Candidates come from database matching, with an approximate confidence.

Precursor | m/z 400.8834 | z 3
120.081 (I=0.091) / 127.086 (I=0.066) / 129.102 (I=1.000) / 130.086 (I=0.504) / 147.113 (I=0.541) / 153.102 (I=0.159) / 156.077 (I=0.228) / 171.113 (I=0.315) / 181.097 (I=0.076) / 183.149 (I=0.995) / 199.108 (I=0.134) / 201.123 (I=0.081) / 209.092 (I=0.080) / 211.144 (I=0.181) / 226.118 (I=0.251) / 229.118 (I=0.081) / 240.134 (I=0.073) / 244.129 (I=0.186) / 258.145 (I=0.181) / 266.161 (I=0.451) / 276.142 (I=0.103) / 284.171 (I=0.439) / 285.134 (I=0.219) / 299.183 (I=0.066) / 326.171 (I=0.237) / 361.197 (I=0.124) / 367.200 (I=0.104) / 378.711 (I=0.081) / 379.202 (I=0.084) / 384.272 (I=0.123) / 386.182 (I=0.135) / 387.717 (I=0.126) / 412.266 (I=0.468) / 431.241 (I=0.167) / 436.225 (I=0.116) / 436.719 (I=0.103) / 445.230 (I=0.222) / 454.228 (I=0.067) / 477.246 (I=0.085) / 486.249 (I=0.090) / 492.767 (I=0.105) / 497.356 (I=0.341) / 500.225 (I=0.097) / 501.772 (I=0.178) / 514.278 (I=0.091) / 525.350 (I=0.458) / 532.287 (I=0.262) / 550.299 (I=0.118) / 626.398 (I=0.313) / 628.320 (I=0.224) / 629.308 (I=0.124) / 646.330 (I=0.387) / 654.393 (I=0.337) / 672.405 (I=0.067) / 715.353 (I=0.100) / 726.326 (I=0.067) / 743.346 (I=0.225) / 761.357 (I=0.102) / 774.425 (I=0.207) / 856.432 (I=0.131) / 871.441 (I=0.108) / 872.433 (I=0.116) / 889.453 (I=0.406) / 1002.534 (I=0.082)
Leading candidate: TPIDKNTFHK
Confidence in the match: 0.99
Mods: none
Monoisotopic mass: 1199.6299 Da
Error: -1.2 ppm
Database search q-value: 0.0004
Precursor neutral mass: 1199.628 Da
Residues whose order the peaks leave open: none
Peak labels:
147.113: y1
284.171: y2
431.241: y3
532.287: y4
646.330: y5
774.425: y6
387.717: y6(2+)
889.453: y7
445.230: y7(2+)
1002.534: y8
501.772: y8(2+)
550.299: y9(2+)
367.200: y9(3+)
199.108: b2
129.102: y1-H2O
130.086: y1-NH3
266.161: y2-H2O
514.278: y4-H2O
628.320: y5-H2O
629.308: y5-NH3
378.711: y6-H2O(2+)
379.202: y6-NH3(2+)
871.441: y7-H2O
872.433: y7-NH3
436.225: y7-H2O(2+)
436.719: y7-NH3(2+)
492.767: y8-H2O(2+)
181.097: b2-H2O
171.113: a2
183.149: int. PI-CO
201.123: int. ID-CO
211.144: int. PI
229.118: int. ID
244.129: int. DK
285.134: int. FH
326.171: int. PID
386.182: int. TFH
500.225: int. NTFH
120.081: imm(F)

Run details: Proteolysis was carried out with trypsin. Instrument | Orbitrap Fusion.